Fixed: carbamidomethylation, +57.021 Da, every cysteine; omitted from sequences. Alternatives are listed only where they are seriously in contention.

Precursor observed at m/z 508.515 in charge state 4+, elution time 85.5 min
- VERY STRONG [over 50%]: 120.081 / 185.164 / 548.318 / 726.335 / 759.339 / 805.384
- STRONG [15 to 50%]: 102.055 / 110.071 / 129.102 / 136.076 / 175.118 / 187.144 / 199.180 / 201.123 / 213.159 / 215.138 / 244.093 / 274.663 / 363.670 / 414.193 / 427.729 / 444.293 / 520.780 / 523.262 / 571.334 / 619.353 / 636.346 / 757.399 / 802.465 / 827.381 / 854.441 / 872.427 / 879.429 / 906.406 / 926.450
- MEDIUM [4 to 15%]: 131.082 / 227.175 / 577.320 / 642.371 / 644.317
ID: HSLGQLNELIVTPDMHAR - high
Mods: none
Ion assignments:
y1 +R 175.118
y6 726.335
y6^2 363.670
y7 +T 827.381
y7^2 414.193
y8 +V 926.450
b5 523.262
b6 +L 636.346
b8 +NE 879.429
imm E 102.055
imm H 110.071
Probable co-eluting peptide: MRNELDFAPLYR [z=3] - y4 548.318, y5 619.353, b5 644.317, b6 759.339, b7 906.406

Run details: Proteins were digested with trypsin. Precursors were fragmented using HCD; instrument: Orbitrap Exploris 480.